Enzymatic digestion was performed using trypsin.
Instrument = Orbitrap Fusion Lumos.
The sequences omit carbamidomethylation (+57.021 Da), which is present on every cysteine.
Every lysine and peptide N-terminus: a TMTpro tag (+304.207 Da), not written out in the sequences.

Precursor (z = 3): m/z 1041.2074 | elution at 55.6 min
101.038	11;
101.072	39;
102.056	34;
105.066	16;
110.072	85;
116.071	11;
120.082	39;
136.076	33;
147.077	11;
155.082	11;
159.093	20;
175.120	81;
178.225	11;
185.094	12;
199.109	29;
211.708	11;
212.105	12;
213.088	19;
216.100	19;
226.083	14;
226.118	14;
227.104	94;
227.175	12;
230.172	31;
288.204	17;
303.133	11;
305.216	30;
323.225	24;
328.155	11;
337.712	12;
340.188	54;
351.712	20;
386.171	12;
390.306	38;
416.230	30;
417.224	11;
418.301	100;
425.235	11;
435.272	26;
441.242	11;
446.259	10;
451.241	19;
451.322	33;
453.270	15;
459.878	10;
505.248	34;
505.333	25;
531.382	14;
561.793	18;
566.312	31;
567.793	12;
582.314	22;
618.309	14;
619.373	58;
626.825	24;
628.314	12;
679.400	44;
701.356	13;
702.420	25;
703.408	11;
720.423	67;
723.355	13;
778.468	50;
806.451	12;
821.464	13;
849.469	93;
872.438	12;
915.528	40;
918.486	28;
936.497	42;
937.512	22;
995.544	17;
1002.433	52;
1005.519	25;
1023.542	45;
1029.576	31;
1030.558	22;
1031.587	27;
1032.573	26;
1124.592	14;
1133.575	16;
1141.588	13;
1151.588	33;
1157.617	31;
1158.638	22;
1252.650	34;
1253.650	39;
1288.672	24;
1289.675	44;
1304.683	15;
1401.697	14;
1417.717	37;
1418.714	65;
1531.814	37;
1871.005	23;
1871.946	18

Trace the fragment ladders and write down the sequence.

The 3+ precursor ion, m/z 1041.2074, has neutral mass 3120.600 Da.

y ions, from the C-terminus, starting at water plus a proton (19.018):
y1 175.120: +156.102 = R
y2 288.204: +113.084 = L/I
y3 435.272: +147.068 = F
y4 566.312: +131.040 = M
y5 679.400: +113.088 = L/I
y6 778.468: +99.068 = V
y7 915.528: +137.060 = H
y8 1029.576: +114.048 = N
y10 1288.672: +259.096 = a mass that would fit C(+57.02) + V, or M + Q
y11 1417.717: +129.045 = E
From the last y ion up to MH+: 1703.89 = an open gap

b fragments, read from the N-terminus, starting with one proton (1.007):
b1 418.301: +417.294 = L/I with the terminal +304.21
b2 505.333: +87.032 = S
b3 619.373: +114.040 = N
b4 720.423: +101.050 = T
b5 849.469: +129.046 = E
b6 936.497: +87.028 = S
b7 1023.542: +87.045 = S
b8 1151.588: +128.046 = Q
b9 1252.650: +101.062 = T

Joining the ladders at b 1252.650 and y 1417.717: 452.25 = an open gap

These steps get as far as LSNTESSQT[452.25 Da]E[259.096 Da]NHVLMFLR, leaving the gaps open. Each L may be isoleucine.

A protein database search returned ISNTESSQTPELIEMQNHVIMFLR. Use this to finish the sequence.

452.25: PELI, 452.263 by calculation
259.096: MQ, 259.099 by calculation
Peptide mass: 3120.591 Da (calculated).

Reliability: near certain
Fragment ions:
* 418.301 = b1
* 227.104 = internal PE
* 849.469 = b5
* 110.072 = immonium H
* 175.120 = y1
* 720.423 = b4
* 619.373 = b3
* 340.188 = internal PEL
* 778.468 = y6
* 1023.542 = b7
* 679.400 = y5
* 936.497 = b6
* 915.528 = y7
* 1253.650 = b9 M+1
* 120.082 = immonium F
* 101.072 = immonium Q
* 390.306 = a1
* 1417.717 = y11
* 102.056 = immonium E
* 1252.650 = b9
* 1151.588 = b8
* 566.312 = y4
* 1029.576 = y8
* 305.216 = whole tag
* 199.109 = internal TP
* 918.486 = b6-H2O
* 435.272 = y3
* 1005.519 = b7-H2O
* 702.420 = b4-H2O
* 505.333 = b2
* 1288.672 = y10
* 582.314 = internal PELIE
* 216.100 = internal NT
* 995.544 = a7
* 288.204 = y2
* 1133.575 = b8-H2O
* 453.270 = internal PELI
* 227.175 = internal LI
* 303.133 = internal SNT
* 328.155 = internal TPE